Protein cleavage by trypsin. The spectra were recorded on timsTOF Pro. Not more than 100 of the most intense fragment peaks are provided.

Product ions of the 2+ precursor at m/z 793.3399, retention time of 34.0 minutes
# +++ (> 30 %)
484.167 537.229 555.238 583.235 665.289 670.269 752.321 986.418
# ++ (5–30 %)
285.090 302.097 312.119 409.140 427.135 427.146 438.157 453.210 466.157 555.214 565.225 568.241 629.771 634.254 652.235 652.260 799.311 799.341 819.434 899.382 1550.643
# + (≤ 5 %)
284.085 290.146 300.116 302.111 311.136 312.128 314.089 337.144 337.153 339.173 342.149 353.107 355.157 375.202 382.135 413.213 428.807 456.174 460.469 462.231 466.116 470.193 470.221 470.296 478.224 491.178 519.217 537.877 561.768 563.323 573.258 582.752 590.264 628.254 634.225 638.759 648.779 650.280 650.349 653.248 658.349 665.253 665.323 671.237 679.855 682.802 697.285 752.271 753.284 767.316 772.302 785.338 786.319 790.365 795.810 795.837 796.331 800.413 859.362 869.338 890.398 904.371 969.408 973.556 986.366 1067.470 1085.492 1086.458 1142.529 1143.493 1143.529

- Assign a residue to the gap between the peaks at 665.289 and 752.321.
  The observed gap, 87.032, agrees with the residue mass of serine (S), 87.032.

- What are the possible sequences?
  QAEDGVSFSPDYDR
Chance of being right: 99%

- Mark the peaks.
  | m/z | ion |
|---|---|
| 290.146 | y2 |
| 302.097 | internal-EDG |
| 311.136 | b3-H2O |
| 312.119 | b3-NH3 |
| 427.146 | b4-NH3 |
| 453.210 | y3 |
| 484.167 | b5-NH3 |
| 491.178 | internal-PDYD |
| 568.241 | y4 |
| 583.235 | b6-NH3 |
| 665.289 | y5 |
| 670.269 | b7-NH3 |
| 752.321 | y6 |
| 899.382 | y7 |
| 904.371 | b9-NH3 |
| 969.408 | y8-NH3 |
| 986.418 | y8 |
| 1067.470 | y9-H2O |
| 1085.492 | y9 |
| 1142.529 | y10 |

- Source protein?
  Lysozyme inhibitor LprI-like N-terminal domain-containing protein (CCNA_03089, A0A0H3CBD6), residues 23 to 36.

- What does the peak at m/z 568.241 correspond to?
  mz=568.241; ion=y4; description=the last 4 residues (DYDR), charge 1+